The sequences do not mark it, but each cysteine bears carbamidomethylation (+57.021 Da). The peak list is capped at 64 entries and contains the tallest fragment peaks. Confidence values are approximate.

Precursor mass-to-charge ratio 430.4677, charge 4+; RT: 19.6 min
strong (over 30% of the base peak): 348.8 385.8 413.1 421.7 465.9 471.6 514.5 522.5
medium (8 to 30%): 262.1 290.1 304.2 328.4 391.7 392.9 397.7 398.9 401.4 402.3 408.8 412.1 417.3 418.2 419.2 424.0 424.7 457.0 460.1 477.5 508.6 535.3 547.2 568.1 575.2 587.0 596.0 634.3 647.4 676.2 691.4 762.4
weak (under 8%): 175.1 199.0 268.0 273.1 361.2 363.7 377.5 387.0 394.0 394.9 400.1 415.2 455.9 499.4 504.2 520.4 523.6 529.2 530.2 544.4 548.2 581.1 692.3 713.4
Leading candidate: CEQEELEKQKLER
Match probability: 0.99
Chemical formula: C70H119N21O27S; Mass error: +6.5 ppm; Cleavages seen: 8 of 12; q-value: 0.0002; Precursor neutral mass: 1717.842 Da
Fragment ions: y(8)^2 (522.5) | y(7)^2 (465.9) | y(8)^3 (348.8) | y(3) (417.3) | b(4) (547.2) | y(6)^2 (401.4) | y(2) (304.2) | y(9)^2 (587.0) | b(5) (676.2) | b(2) (290.1) | b(4)-H2O (529.2) | y(1) (175.1) | b(4) 13C (548.2)

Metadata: Recorded for this sample: run type: standard; material: synthetic tryptic peptide pool. Spectra were acquired by CID fragmentation; the instrument was Orbitrap Fusion ETD. Fragment masses are of low resolution, good to about 0.5 m/z. Sample: chemically synthesised peptides.